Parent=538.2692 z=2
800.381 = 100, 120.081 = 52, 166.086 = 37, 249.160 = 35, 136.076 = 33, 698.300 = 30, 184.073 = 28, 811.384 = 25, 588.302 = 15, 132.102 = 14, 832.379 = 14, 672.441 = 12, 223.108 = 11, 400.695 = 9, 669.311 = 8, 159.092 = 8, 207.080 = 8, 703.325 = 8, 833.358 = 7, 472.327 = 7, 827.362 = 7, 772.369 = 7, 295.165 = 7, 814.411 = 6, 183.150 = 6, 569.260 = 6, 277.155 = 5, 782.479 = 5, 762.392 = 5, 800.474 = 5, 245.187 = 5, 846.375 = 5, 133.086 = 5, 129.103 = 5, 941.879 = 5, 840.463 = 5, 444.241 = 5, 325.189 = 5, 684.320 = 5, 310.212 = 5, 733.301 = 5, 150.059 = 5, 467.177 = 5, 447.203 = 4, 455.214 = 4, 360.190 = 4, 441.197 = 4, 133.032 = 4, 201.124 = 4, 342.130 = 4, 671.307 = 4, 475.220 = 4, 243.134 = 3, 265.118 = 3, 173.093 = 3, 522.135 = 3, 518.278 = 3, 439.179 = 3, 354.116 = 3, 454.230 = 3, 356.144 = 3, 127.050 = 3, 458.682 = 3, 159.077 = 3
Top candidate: NPIEDELVF 0.99
Modified residues: none | Molecular formula: C49H74N10O17 | Matched intensity: 25% | Bonds covered: 6 of 8 | Species: Homo sapiens | Order not shown by the fragments: N1-I3
Ion assignments: 120.081 [imm(F)], 166.086 [y1], 325.189 [b3], 454.230 [b4], 455.214 [PIED internal], 569.260 [b5], 698.300 [b6], 811.384 [b7]

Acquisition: The specimen is from Homo sapiens. Recorded for this sample: material: primary tumor tissue (large intestine); clinical group: colorectal adenocarcinoma; extract: HLA class I peptides (W6/32 immunoprecipitation). Digestion enzyme: none used. The measurements were made on Orbitrap Ascend.